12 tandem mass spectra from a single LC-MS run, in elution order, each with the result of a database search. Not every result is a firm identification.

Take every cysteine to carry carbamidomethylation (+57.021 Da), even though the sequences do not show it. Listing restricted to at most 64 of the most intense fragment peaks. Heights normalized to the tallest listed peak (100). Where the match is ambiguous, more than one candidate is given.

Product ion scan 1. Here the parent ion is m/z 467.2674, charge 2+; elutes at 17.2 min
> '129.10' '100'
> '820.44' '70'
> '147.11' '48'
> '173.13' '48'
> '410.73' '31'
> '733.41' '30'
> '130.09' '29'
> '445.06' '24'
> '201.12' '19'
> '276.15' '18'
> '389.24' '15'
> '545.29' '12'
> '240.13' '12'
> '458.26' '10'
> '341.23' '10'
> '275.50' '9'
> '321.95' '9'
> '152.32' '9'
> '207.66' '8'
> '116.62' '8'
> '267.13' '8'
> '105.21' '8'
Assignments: 147.11 -> y1+ +K, 276.15 -> y2+ +E, 389.24 -> y3+ +L, 733.41 -> y6+ +SEK, 820.44 -> y7+ +S, 410.73 -> y7++, 201.12 -> b2+ +LS, 545.29 -> b5+ +SEK, 129.10 -> y1-H2O+, 130.09 -> y1-NH3+, 173.13 -> a2+, 458.26 -> p-H2O++
Potential peptides:
1) LSSEKLEK | fair, 80%
2) another sequence or form | speculative, 20%
Observed mass: 932.520 Da

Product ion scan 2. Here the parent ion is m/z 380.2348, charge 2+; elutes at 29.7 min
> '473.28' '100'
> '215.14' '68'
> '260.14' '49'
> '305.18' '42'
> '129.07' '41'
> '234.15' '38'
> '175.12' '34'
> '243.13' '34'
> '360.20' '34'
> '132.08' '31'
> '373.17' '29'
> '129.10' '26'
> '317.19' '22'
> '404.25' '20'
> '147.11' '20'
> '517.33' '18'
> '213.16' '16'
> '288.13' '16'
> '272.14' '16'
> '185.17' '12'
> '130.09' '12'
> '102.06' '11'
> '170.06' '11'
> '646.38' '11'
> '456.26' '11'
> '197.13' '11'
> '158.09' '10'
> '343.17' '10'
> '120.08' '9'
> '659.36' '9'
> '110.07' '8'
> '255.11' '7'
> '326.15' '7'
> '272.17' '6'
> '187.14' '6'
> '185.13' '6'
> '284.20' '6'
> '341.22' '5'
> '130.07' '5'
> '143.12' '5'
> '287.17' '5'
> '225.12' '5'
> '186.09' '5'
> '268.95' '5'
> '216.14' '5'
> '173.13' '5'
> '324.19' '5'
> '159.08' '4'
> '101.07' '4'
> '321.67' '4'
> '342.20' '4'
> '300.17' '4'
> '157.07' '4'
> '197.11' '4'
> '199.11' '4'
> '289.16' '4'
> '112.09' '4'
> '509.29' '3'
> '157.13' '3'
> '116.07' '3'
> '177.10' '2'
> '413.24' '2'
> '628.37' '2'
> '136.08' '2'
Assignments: 147.11 -> y1+ +K, 234.15 -> y2+ +S, 305.18 -> y3+ +A, 404.25 -> y4+ +V, 517.33 -> y5+ +I, 646.38 -> y6+ +E, 243.13 -> b2+ +LE, 129.10 -> y1-H2O+, 130.09 -> y1-NH3+, 216.14 -> y2-H2O+, 287.17 -> y3-H2O+, 628.37 -> y6-H2O+, 225.12 -> b2-H2O+, 215.14 -> a2+, 284.20 -> int IVA, 324.19 -> int EIV-H2O, 342.20 -> int EIV, 413.24 -> int EIVA, 102.06 -> immonium E
Potential peptides:
1) LEIVASK | firm, 98%
Precursor error: +1.6 ppm; Explained intensity: 36%; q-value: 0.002; Protein: ABC transporter permease (FUT82_12470, A0AAE6M8R2); Residues: 382-388; Observed mass: 758.455 Da

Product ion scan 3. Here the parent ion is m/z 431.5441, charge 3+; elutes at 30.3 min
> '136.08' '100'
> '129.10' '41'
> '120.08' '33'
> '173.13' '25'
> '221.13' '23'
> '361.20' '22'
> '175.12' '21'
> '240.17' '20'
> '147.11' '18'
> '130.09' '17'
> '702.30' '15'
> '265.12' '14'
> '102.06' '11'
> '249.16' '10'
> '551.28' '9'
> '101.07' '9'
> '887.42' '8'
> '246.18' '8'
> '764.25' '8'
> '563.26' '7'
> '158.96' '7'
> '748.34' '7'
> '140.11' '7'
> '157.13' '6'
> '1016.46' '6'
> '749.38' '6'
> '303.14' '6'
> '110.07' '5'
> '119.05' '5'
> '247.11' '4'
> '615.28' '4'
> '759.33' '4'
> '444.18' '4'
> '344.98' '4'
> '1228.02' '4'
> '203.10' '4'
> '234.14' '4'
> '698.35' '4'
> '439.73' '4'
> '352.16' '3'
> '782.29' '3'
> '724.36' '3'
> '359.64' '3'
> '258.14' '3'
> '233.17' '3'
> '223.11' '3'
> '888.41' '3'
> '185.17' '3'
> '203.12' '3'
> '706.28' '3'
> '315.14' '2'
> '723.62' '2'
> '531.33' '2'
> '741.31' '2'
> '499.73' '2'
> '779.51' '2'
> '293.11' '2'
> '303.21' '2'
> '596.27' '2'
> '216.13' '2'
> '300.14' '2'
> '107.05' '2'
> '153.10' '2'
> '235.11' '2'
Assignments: 147.11 -> y1+ +K, 203.10 -> y3++ +EE, 724.36 -> y5+ +YR, 887.42 -> y6+ +Y, 1016.46 -> y7+ +E, 888.41 -> b6+, 129.10 -> y1-H2O+, 130.09 -> y1-NH3+, 258.14 -> y2-H2O+, 499.73 -> y7-H2O++, 249.16 -> a2+, 102.06 -> immonium E, 136.08 -> immonium Y
Potential peptides:
1) LYEYYREEK | fair, 80%
2) another sequence or form | speculative, 20%
Observed mass: 1291.610 Da

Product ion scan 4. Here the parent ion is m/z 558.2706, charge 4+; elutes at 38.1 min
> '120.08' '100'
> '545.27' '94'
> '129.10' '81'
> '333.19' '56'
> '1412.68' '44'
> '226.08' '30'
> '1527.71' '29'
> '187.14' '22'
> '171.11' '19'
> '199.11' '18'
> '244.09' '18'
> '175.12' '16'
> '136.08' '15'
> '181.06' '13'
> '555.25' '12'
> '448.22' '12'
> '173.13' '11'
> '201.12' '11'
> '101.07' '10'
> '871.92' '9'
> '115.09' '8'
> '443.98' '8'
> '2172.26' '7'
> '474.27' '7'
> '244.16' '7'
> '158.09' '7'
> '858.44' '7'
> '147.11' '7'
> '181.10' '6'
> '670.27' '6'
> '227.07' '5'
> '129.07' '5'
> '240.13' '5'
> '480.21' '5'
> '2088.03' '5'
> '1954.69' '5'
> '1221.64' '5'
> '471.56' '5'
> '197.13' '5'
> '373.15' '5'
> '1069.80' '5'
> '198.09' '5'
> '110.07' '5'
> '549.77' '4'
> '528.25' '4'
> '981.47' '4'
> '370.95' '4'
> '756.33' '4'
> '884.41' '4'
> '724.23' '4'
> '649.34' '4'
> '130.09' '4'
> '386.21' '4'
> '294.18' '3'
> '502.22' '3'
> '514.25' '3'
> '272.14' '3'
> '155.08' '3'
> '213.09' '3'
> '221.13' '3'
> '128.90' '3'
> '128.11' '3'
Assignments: -
Potential peptides: no peptide assigned
Observed mass: 2229.053 Da

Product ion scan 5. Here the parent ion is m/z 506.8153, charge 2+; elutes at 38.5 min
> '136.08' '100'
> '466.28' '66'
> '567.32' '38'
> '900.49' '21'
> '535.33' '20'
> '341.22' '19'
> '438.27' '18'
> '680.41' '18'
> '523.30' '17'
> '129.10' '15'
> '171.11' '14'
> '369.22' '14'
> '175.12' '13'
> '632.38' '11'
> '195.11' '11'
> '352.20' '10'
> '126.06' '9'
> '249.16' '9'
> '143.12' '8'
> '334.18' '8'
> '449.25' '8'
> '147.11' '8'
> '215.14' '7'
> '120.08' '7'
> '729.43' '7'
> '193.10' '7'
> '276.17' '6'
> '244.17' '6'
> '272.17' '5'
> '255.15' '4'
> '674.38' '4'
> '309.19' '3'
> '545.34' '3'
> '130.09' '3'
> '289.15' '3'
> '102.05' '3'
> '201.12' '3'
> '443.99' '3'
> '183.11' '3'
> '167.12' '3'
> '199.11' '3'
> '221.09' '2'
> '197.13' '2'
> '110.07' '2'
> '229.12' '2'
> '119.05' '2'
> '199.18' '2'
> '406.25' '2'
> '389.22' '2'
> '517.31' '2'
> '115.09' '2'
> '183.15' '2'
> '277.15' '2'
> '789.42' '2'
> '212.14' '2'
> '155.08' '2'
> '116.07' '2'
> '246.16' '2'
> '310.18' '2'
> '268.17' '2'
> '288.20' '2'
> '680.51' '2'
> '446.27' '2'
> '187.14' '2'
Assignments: -
Potential peptides: no reliable match
Observed mass: 1011.616 Da
Some peaks fit a peptide that may have been co-isolated: IGYITPPPR (2+), giving 171.11 -> b2+, 175.12 -> y1+, 272.17 -> y2+, 334.18 -> b3+, 369.22 -> y3+, 466.28 -> y4+, 567.32 -> y5+, 680.41 -> y6+, 900.49 -> y8+

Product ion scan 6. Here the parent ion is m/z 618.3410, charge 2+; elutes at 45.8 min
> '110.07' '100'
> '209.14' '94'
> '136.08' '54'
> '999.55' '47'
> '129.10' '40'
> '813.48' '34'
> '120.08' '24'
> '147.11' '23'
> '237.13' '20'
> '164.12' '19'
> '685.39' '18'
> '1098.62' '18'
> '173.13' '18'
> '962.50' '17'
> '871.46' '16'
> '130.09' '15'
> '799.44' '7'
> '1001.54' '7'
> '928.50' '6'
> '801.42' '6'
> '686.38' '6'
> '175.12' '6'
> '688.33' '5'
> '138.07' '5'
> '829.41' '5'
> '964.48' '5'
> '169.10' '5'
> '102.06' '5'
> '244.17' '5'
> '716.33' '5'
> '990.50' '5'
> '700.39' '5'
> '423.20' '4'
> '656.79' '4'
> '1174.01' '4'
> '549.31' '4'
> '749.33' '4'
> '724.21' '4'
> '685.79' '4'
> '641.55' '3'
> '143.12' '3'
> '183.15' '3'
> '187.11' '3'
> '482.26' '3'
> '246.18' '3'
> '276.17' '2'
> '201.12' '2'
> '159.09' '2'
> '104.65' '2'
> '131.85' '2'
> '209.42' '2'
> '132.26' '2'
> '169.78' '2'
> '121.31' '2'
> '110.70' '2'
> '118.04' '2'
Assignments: -
Potential peptides: not identified
Observed mass: 1234.667 Da

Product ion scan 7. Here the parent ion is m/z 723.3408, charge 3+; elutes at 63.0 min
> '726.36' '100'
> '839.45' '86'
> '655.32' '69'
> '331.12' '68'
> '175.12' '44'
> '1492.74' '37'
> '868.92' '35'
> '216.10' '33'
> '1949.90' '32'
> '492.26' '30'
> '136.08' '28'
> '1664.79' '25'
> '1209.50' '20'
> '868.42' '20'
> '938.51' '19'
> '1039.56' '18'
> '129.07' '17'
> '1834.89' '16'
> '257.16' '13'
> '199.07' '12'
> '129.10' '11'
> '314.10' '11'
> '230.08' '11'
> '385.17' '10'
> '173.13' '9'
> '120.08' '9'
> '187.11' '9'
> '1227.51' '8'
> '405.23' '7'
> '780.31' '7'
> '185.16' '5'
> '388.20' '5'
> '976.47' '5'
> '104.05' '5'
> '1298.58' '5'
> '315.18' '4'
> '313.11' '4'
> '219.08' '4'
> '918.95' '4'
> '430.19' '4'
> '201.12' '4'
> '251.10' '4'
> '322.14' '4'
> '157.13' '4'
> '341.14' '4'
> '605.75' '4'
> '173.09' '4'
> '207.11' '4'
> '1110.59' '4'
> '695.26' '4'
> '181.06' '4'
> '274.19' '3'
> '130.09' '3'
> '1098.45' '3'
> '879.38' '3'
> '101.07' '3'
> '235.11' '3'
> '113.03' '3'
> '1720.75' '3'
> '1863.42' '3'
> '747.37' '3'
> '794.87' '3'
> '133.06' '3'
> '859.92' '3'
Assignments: -
Potential peptides: unassigned
Observed mass: 2167.001 Da

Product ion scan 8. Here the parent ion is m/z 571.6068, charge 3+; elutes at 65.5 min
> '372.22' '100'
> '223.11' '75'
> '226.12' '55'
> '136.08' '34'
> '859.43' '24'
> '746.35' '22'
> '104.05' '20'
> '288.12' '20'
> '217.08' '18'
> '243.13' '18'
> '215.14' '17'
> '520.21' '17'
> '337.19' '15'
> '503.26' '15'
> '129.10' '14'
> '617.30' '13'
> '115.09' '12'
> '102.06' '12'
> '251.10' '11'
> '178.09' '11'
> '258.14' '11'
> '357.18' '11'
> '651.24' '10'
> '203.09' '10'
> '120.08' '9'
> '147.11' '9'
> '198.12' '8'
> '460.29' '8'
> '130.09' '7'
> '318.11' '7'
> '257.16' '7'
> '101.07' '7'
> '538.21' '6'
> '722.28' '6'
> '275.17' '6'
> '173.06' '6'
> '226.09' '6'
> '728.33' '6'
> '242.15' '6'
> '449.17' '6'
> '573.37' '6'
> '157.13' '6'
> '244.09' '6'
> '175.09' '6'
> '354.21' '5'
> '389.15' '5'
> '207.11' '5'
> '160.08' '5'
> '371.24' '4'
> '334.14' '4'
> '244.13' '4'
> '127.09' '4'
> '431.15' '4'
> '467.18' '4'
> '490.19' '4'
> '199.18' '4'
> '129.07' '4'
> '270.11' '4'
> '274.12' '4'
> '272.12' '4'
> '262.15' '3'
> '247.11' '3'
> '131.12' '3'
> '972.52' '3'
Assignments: -
Potential peptides: no peptide assigned
Observed mass: 1711.799 Da
Some peaks fit a peptide that may have been co-isolated: SYTDAMAILENMPQK (3+), giving 147.11 -> y1+, 251.10 -> b2+, 275.17 -> y2+, 372.22 -> y3+, 467.18 -> b4+, 503.26 -> y4+, 538.21 -> b5+, 617.30 -> y5+, 746.35 -> y6+, 859.43 -> y7+, 972.52 -> y8+

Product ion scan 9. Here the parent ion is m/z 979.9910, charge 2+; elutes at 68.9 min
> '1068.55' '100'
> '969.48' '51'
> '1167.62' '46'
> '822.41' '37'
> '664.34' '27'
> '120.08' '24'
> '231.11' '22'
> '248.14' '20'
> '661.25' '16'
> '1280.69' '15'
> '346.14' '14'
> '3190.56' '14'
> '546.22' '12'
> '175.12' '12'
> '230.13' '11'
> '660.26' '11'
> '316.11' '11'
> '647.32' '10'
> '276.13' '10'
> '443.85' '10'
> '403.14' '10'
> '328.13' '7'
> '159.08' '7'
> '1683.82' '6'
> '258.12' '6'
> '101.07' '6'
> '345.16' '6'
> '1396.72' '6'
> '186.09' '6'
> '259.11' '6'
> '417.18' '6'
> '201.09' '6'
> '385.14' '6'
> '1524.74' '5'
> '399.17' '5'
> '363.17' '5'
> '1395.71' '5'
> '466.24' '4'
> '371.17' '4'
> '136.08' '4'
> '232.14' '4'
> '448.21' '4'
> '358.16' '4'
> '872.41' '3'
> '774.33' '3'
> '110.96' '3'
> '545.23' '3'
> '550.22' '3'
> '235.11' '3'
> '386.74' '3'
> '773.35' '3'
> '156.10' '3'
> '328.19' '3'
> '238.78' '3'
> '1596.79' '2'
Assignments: 175.12 -> y1+ +R, 232.14 -> y2+ +G, 466.24 -> y4+ +YA, 664.34 -> y6+ +PT, 822.41 -> y8+ +GT, 969.48 -> y9+ +F, 1068.55 -> y10+ +V, 1167.62 -> y11+ +V, 1280.69 -> y12+ +L, 1395.71 -> y13+ +D, 1524.74 -> y14+ +E, 276.13 -> b2+ +QF, 363.17 -> b3+ +S, 647.32 -> y6-NH3+, 258.12 -> b2-H2O+, 259.11 -> b2-NH3+, 345.16 -> b3-H2O+, 346.14 -> b3-NH3+, 417.18 -> b4-NH3+, 545.23 -> b5-H2O+, 546.22 -> b5-NH3+, 660.26 -> b6-H2O+, 661.25 -> b6-NH3+, 773.35 -> b7-H2O+, 774.33 -> b7-NH3+, 872.41 -> b8-H2O+, 101.07 -> a1+, 248.14 -> a2+, 159.08 -> int SA, 201.09 -> int AE, 235.11 -> int FS, 316.11 -> int AED, 358.16 -> int EDL, 403.14 -> int SAED, 120.08 -> immonium F, 136.08 -> immonium Y, 1396.72 -> y13+ isotope
Potential peptides:
1) QFSAEDLVVFGTPTYAGR isolated at M+1 | good, 90%
Explained intensity: 82%; Observed mass: 1957.967 Da (M+1 peak)

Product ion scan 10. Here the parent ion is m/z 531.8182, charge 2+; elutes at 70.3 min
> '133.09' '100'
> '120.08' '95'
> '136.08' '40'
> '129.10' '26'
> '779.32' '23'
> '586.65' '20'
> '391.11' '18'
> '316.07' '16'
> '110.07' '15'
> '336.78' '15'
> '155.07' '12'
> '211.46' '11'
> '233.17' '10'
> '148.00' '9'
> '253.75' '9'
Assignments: -
Potential peptides: unassigned
Observed mass: 1061.622 Da

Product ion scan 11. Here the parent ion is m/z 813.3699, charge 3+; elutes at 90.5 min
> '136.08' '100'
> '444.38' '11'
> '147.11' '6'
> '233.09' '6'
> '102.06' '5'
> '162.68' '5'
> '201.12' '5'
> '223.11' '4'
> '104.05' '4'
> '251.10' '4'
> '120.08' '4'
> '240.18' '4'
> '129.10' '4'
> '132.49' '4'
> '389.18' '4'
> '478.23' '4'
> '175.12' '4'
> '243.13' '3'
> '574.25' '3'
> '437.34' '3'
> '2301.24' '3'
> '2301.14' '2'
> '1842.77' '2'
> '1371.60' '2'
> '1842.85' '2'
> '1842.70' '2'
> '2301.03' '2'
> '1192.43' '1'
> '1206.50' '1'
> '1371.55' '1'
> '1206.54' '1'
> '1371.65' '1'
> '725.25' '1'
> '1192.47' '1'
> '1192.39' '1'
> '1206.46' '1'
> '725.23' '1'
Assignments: -
Potential peptides: unassigned
Observed mass: 2437.088 Da

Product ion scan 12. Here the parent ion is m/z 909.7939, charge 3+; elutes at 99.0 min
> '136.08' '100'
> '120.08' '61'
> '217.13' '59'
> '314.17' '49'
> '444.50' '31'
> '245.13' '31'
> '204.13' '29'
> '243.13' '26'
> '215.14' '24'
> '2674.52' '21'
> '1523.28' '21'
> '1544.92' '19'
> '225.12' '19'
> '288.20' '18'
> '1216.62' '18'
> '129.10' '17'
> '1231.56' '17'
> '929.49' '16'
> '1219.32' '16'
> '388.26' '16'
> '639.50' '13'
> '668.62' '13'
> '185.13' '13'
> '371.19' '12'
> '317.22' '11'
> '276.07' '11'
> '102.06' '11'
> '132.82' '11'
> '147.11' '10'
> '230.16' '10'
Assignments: 147.11 -> y1+ +K, 204.13 -> y2+ +G, 317.22 -> y3+ +L, 388.26 -> y4+ +A, 243.13 -> b2+ +EI, 314.17 -> b3+ +A, 129.10 -> y1-H2O+, 225.12 -> b2-H2O+, 102.06 -> a1+, 215.14 -> a2+, 185.13 -> int IA, 217.13 -> int PF-CO, 245.13 -> int PF, 276.07 -> int DC, 371.19 -> int LQE, 120.08 -> immonium F, 136.08 -> immonium Y
Potential peptides:
1) EIAVFDCETYAPFLQEIEALALGK | good, 90%
Precursor error: +3.1 ppm; Explained intensity: 69%; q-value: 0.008; Observed mass: 2726.360 Da

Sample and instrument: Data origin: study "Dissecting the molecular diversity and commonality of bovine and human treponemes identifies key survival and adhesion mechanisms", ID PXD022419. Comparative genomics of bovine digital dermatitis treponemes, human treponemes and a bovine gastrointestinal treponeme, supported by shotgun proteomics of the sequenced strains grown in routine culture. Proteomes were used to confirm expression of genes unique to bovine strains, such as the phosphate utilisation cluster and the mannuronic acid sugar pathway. Cleaved with trypsin. Which instrument? Q Exactive.